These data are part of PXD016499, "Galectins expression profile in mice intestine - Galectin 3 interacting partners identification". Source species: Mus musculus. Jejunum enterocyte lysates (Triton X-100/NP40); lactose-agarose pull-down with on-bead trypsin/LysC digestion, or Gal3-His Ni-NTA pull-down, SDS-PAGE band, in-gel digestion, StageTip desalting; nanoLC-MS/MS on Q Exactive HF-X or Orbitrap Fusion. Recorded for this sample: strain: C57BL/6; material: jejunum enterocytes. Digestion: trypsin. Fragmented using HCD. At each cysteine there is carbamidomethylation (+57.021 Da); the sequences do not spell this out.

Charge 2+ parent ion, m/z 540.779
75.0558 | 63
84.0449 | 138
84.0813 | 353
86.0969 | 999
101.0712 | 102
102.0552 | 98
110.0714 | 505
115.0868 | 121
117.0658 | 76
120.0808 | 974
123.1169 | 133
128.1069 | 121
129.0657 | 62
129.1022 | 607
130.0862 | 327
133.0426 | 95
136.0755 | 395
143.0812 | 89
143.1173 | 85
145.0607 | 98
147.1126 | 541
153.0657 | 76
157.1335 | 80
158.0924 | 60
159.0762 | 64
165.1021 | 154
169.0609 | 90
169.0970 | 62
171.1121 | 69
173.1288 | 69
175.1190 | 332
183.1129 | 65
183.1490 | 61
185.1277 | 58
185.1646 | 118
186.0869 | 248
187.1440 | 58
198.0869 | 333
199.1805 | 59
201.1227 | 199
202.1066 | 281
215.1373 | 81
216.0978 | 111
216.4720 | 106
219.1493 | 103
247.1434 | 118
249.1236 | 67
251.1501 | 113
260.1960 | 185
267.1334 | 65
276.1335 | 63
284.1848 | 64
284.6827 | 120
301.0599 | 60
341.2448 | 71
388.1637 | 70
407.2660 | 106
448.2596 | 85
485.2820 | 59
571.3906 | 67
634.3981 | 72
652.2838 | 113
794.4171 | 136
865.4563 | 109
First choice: GSAACNLFLK
Match probability: 0.99
Other possibilities: n/a
Mods: only the fixed ones; Intensity explained: 49%; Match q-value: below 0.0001; Protein: NLR family CARD domain-containing protein 4 (Nlrc4, Q3UP24); Organism: Mus musculus; Neutral mass: 1079.543 Da
Fragment annotation:
86.10	imm(L/I)
120.08	imm(F)
129.10	y1-H2O
147.11	y1
84.08	imm(K-NH3)
198.09	b3-H2O
130.09	y1-NH3
260.20	y2
794.42	y6
216.10	b3
865.46	y7
407.27	y3
145.06	b2
133.04	imm(C(cam))
117.07	a2
634.40	y5
388.16	internal-CNL